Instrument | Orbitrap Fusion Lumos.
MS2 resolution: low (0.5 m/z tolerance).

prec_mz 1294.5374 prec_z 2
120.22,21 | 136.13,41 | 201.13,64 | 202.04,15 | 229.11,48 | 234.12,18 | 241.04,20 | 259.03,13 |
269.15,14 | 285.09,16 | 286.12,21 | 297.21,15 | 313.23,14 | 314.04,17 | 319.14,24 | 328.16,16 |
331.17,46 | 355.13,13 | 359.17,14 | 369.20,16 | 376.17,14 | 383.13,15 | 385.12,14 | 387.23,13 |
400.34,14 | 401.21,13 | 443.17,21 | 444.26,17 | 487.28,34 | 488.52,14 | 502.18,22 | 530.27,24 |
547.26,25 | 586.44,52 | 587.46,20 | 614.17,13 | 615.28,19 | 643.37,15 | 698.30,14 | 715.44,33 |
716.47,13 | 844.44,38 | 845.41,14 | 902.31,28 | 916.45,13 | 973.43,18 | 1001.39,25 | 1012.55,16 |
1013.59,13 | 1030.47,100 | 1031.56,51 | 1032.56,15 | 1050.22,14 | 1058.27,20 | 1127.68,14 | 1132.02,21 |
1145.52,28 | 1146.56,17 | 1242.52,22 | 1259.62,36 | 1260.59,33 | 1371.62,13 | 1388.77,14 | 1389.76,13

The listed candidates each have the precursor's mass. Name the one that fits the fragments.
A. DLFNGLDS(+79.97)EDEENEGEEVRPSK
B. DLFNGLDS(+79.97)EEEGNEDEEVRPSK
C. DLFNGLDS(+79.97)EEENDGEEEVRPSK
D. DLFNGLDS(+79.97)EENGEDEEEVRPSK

The answer is C. Matched b and y ions stand at 11 for A, 12 for B, 15 for C and 13 for D.

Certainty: 99%
What each peak is: 1030.47 -> y9, 201.13 -> a2, 586.44 -> y5, 1031.56 -> y9 isotope, 229.11 -> b2, 331.17 -> y3, 844.44 -> y7, 1259.62 -> y11, 487.28 -> y4, 715.44 -> y6, 1260.59 -> y11 isotope, 1145.52 -> y10, 547.26 -> b5, 530.27 -> b5-NH3, 1242.52 -> y11-NH3, 120.22 -> imm. F, 587.46 -> y5 isotope, 234.12 -> y2, 973.43 -> b9-H3PO4 or y8, 1146.56 -> y10 isotope, 1012.55 -> y9-H2O or y17-H2O++, 643.37 -> b6-NH3, 313.23 -> y3-H2O, 376.17 -> b3, 845.41 -> y7 isotope, 1371.62 -> y12-NH3, 716.47 -> y6 isotope